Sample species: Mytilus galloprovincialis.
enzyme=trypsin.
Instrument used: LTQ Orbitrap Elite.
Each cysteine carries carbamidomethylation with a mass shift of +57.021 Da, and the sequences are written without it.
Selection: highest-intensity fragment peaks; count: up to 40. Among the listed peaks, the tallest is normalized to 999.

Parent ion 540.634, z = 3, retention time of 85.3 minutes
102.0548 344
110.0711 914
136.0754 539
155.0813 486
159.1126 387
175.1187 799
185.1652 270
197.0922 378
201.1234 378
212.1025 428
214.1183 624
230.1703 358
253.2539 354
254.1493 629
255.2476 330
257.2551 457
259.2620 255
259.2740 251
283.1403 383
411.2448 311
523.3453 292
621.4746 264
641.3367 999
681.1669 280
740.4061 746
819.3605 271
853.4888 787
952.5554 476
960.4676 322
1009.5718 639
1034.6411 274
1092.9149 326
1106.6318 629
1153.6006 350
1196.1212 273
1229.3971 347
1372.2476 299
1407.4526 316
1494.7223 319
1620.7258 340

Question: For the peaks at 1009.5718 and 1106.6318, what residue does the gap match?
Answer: The spacing comes out at 97.0600. That corresponds to proline (P), residue mass 97.0528.

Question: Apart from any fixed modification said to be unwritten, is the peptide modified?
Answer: No, there is none to report.

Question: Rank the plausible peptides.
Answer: VNSVNPGVIVTEVHR (confident, 99%)

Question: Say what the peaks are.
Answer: 102.0548 [E immonium], 110.0711 [H immonium], 155.0813 [PG internal], 175.1187 [y1], 197.0922 [b2-NH3], 201.1234 [VT internal], 212.1025 [NP internal], 214.1183 [b2], 254.1493 [PGV internal], 283.1403 [b3-H2O], 411.2448 [y3], 641.3367 [y5], 740.4061 [y6], 853.4888 [y7], 952.5554 [y8], 1009.5718 [y9], 1106.6318 [y10]